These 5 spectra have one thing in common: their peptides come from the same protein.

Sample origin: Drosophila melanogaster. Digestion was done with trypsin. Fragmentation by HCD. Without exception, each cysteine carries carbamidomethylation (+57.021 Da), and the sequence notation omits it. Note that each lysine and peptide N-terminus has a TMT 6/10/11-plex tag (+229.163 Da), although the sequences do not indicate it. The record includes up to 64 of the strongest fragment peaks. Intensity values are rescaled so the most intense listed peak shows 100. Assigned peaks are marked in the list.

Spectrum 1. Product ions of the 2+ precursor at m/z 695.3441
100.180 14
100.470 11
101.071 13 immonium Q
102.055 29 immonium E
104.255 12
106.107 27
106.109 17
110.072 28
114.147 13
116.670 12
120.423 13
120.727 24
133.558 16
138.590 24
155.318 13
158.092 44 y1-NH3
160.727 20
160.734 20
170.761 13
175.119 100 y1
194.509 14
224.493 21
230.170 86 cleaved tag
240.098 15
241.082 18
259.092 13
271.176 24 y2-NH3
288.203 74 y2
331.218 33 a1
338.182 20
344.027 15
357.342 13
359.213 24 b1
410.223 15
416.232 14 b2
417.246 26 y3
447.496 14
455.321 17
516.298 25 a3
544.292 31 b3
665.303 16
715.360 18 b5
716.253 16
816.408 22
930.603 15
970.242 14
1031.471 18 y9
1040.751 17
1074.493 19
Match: EGQNGEEELR, probability 99%

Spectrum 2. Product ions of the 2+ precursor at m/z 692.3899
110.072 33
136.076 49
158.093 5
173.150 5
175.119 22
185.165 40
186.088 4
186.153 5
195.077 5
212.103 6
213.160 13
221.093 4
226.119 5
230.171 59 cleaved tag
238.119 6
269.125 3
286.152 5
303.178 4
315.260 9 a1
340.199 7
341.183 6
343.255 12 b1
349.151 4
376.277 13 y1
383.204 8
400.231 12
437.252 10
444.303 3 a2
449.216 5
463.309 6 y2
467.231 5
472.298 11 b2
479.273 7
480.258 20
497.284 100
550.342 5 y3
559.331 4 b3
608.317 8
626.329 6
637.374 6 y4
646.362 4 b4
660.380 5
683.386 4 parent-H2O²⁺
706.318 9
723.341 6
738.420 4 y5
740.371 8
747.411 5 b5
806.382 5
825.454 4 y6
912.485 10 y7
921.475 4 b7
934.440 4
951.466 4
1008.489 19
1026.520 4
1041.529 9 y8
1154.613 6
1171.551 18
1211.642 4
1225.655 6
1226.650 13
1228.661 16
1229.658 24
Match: LESSTSSSK, probability 99%

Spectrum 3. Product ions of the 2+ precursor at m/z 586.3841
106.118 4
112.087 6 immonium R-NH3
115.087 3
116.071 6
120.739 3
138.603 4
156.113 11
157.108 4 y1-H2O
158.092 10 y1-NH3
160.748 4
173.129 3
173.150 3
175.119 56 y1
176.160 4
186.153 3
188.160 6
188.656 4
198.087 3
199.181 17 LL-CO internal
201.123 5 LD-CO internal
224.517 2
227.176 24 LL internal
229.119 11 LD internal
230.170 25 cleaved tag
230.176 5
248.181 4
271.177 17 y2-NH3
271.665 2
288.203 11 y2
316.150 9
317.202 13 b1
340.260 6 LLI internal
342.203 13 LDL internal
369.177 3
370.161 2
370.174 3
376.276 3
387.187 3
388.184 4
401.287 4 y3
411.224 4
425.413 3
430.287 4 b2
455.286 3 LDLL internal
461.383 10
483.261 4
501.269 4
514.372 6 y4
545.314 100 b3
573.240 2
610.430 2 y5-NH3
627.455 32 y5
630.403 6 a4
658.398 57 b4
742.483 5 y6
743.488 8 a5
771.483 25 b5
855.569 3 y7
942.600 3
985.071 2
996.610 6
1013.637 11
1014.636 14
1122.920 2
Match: SLDLLILR, probability 99%

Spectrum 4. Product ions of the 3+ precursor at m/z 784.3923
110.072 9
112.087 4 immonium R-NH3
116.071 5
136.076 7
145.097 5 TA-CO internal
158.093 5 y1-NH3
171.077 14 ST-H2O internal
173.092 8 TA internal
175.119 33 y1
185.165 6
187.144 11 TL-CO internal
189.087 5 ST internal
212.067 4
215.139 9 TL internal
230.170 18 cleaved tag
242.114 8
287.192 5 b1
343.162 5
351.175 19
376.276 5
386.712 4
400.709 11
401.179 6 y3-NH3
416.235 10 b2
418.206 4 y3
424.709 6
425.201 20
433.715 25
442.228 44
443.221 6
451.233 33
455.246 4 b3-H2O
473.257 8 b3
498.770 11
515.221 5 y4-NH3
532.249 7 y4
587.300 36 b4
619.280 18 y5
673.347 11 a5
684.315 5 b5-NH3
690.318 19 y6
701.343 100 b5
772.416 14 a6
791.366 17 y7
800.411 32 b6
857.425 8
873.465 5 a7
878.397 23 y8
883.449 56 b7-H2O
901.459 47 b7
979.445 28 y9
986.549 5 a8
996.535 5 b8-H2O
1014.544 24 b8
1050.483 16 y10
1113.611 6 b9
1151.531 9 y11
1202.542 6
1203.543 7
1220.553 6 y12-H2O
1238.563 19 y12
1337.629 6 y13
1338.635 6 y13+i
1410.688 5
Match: GEGNNVTLVSTATSTASNNER, probability 99%

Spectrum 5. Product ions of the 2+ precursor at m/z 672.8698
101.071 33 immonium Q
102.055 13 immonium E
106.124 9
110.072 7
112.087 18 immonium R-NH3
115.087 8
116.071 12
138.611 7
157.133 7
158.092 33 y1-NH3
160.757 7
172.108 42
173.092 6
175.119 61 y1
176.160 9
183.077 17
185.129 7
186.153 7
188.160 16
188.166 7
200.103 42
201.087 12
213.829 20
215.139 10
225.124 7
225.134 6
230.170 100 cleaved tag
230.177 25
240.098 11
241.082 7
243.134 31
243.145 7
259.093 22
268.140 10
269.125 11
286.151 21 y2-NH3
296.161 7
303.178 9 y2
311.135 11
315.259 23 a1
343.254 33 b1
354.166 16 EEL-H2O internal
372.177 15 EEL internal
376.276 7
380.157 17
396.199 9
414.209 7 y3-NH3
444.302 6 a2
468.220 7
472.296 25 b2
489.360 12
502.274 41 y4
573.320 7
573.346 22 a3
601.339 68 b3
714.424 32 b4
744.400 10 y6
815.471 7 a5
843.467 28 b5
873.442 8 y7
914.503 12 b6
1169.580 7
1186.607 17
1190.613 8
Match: LEELEAQQR, probability 99%

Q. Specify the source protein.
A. THO complex subunit 2 (tho2, E2QCS8).